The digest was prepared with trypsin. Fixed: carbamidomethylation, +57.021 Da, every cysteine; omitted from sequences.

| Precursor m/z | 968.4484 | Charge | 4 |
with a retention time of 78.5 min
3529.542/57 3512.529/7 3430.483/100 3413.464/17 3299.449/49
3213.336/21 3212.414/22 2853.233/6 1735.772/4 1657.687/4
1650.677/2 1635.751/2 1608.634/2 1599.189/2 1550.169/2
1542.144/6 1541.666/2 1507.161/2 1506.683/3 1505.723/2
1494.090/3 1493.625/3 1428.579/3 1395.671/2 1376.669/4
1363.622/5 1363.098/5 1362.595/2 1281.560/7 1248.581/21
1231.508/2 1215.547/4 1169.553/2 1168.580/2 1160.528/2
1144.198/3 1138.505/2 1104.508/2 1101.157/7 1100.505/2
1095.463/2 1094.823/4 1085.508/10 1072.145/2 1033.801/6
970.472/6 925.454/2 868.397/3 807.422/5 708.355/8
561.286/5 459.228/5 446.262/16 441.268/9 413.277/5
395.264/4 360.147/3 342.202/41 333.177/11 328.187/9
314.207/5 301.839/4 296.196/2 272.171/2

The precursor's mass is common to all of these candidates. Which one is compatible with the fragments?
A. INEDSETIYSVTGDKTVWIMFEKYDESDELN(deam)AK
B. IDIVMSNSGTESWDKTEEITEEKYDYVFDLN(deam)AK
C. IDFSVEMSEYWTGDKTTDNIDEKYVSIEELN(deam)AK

The answer is B. b and y ions that find a matching peak: 2 for A, 22 for B and 2 for C.

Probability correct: 0.95
Peak labels: 314.207 a_3, 328.187 internal DIV, 333.177 y_3, 342.202 b_3, 360.147 internal NSGT, 413.277 a_4, 441.268 b_4, 446.262 y_4, 459.228 internal DIVM, 561.286 y_5, 708.355 y_6, 807.422 y_7, 868.397 y_14++, 970.472 y_8, 1085.508 y_9, 1100.505 y_28+++, 1104.508 y_18++, 1144.198 y_29+++, 1168.580 y_19++, 1248.581 y_10, 1376.669 y_11, 1505.723 y_12, 1735.772 y_14, 3212.414 y_27, 3299.449 y_28, 3413.464 y_29-NH3, 3430.483 y_29, 3512.529 y_30-NH3, 3529.542 y_30